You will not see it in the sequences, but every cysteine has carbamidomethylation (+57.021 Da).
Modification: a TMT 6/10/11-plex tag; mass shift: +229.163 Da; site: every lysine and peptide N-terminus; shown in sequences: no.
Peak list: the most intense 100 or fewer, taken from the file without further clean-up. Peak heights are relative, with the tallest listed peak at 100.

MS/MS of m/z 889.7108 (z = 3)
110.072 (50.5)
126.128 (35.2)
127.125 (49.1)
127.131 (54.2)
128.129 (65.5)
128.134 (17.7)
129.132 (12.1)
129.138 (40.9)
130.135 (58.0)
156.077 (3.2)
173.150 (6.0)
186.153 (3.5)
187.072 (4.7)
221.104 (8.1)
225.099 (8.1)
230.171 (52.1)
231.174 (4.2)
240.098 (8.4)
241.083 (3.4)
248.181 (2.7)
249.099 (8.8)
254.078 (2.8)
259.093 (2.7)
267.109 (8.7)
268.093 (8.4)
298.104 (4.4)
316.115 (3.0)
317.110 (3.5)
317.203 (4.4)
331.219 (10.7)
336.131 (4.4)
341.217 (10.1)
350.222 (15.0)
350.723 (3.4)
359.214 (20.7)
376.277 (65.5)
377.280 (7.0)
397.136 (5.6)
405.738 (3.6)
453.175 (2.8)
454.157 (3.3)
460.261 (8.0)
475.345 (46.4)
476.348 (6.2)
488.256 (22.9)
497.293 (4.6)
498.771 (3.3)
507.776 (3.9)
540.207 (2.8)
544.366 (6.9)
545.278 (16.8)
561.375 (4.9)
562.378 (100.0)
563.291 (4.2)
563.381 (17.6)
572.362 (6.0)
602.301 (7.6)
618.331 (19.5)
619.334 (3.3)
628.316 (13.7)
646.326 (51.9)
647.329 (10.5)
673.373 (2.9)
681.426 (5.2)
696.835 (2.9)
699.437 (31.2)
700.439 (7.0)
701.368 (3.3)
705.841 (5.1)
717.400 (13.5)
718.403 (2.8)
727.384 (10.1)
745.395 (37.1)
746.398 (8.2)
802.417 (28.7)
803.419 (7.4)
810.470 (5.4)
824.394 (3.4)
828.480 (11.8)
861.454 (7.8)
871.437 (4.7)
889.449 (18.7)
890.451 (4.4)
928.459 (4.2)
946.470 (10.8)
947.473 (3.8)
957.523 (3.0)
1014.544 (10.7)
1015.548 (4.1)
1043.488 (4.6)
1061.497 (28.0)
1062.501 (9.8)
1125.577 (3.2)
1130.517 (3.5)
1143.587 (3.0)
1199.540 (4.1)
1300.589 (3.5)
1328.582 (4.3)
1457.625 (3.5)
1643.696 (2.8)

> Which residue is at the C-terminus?
K = lysine.

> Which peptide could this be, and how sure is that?
EEGTVGSGDS[Phospho]S[Phospho]EEGEEHSVK [0.98]

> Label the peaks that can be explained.
imm H 110.072 | reporter ion 126.128 | reporter ion 127.125 | reporter ion 127.131 | reporter ion 128.129 | reporter ion 128.134 | reporter ion 129.132 | reporter ion 129.138 | reporter ion 130.135 | internal EG 187.072 | internal HS 225.099 | cleaved tag 230.171 | cleaved tag iso1 231.174 | internal EE-H2O 241.083 | internal EH-H2O 249.099 | internal EE 259.093 | internal EH 267.109 | internal EEG-H2O 298.104 | internal EEG 316.115 | internal GSGD 317.110 | a1 331.219 | y4-H2O 2+ 341.217 | y4 2+ 350.222 | y4 2+ iso1 350.723 | b1 359.214 | y1 376.277 | y1 iso1 377.280 | y5-H2O 2+ 405.738 | internal GEEH 453.175 | a2 460.261 | y2 475.345 | y2 iso1 476.348 | b2 488.256 | y7-H2O 2+ 498.771 | y7 2+ 507.776 | y3-H2O 544.366 | b3 545.278 | y3 562.378 | y8-H2O 2+ 563.291 | y3 iso1 563.381 | a4 618.331 | a4 iso1 619.334 | b4-H2O 628.316 | b4 646.326 | b4 iso1 647.329 | y4-H2O 681.426 | y4 699.437 | y4 iso1 700.439 | a5 717.400 | a5 iso1 718.403 | b5-H2O 727.384 | b5 745.395 | b5 iso1 746.398 | b6 802.417 | b6 iso1 803.419 | y5-H2O 810.470 | y5 828.480 | b7-H2O 871.437 | b8-H2O 928.459 | b8 946.470 | b8 iso1 947.473 | y6 957.523 | y7 1014.544 | y7 iso1 1015.548 | b9-H2O 1043.488 | b9 1061.497 | b9 iso1 1062.501 | y8-H2O 1125.577 | b10-H3PO4 1130.517 | y8 1143.587